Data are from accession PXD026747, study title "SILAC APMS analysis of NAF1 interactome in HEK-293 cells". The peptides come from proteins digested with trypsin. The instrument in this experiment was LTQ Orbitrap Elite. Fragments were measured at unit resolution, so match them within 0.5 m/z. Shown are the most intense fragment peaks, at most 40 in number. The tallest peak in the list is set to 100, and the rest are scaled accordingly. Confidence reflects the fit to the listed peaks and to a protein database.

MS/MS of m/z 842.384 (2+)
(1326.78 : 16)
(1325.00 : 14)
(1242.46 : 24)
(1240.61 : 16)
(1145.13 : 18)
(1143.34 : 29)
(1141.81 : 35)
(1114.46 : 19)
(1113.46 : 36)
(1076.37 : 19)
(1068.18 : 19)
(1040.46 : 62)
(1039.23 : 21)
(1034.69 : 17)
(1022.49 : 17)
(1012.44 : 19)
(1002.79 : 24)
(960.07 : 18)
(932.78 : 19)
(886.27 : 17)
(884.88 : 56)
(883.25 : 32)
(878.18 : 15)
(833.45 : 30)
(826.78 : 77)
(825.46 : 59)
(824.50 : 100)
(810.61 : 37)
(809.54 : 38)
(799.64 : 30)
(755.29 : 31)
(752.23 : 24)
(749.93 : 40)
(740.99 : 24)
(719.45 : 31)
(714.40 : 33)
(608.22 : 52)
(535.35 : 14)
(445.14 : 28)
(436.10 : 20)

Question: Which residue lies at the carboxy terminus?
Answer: K = lysine.

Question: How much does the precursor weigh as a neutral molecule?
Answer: 1682.753 Da. Working: subtract the proton mass 1.00728 from the m/z, then multiply by 2.

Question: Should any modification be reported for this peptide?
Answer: Yes. Modification list: oxidation on M12 and a SILAC label on K13.

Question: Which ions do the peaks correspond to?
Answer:
  445.14 y3 +FM[+15.9949]K[+4.0251]
  608.22 y4 +Y
  755.29 y5 +F
  883.25 y6 +Q
  1012.44 y7 +E
  1113.46 y8 +T
  1242.46 y9 +E
  749.93 y11++ +QQ
  1076.37 b9
  740.99 y11-H2O++
  833.45 prec-H2O++
  1114.46 y8 isotope

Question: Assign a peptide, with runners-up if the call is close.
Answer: ANQQETEQFYFM[+15.9949]K[+4.0251] [0.99]

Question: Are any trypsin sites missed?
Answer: The peptide contains none.

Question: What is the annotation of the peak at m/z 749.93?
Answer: The peak at m/z 749.93 is the ion y11++, which here means the last 11 residues (QQETEQFYFMK), charge 2+.

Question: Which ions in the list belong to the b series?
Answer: b9.

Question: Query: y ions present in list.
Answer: y3, y4, y5, y6, y7, y8, y9 and y11.